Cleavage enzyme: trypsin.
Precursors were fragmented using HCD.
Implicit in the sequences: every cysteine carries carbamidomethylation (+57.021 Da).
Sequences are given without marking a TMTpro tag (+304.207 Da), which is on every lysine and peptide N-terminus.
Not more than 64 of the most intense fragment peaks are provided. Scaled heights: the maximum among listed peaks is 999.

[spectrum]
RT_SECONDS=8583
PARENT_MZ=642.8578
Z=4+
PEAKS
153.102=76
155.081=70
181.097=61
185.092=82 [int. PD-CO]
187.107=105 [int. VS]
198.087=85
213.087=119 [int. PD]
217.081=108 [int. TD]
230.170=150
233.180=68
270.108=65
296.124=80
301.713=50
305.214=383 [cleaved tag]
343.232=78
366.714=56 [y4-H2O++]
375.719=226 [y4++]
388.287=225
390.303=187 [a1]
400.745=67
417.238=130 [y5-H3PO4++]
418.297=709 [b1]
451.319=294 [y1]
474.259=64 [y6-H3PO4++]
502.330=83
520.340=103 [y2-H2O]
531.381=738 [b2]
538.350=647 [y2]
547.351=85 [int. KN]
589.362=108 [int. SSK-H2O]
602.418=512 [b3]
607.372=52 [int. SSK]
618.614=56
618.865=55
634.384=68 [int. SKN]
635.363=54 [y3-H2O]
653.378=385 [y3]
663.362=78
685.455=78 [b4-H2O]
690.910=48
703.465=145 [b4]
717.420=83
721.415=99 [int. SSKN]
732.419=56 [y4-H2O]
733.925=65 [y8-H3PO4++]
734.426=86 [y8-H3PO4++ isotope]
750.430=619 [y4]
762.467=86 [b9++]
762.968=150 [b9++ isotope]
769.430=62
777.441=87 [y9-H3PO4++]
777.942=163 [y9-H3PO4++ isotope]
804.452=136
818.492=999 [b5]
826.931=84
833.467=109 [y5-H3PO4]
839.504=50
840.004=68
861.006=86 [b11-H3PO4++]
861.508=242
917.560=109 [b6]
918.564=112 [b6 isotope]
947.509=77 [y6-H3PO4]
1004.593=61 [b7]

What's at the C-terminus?
K = lysine.

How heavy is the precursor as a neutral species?
2567.402 Da, from (m/z − 1.00728) × 4.

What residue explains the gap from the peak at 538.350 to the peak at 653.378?
The residue matching the gap of 115.028 is aspartate (D), residue mass 115.027.

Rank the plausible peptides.
ILATDVSSKNT(+79.97)PDSK
Match confidence: very strong

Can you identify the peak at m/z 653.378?
The ion observed at m/z 653.378 is y3. It represents the last 3 residues (DSK), charge 1+.

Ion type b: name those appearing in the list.
b1, b2, b3, b4, b5, b6, b7 and b9.